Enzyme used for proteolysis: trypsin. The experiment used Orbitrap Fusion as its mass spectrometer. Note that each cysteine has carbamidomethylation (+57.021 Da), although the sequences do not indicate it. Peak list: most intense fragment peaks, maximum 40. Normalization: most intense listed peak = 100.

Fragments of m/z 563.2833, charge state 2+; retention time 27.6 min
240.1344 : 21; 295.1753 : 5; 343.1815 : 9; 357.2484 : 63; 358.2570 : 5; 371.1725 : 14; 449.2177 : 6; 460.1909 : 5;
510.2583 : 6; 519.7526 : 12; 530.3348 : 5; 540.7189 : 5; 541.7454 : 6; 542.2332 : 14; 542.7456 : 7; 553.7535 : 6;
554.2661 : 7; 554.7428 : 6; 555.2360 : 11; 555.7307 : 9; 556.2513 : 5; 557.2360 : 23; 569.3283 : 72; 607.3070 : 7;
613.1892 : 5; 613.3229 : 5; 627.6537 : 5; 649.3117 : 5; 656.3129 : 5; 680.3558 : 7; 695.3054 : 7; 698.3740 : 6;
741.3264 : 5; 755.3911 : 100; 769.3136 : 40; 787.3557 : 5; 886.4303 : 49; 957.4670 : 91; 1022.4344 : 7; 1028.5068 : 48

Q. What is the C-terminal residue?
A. Lysine (K)

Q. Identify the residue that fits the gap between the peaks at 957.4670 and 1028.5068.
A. The difference is 71.0398, which corresponds to alanine (A), residue mass 71.0371.

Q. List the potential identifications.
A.
  PAAMGEPDPLK, very strong, 99%

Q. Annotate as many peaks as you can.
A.
240.1344  b3
343.1815  a4
357.2484  y3
371.1725  b4
557.2360  b6
569.3283  y5
680.3558  y6-H2O
698.3740  y6
741.3264  a8
755.3911  y7
769.3136  b8
886.4303  y8
957.4670  y9
1028.5068  y10

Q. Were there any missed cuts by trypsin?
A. None present.

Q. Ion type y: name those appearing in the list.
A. y3, y5, y6, y7, y8, y9 and y10.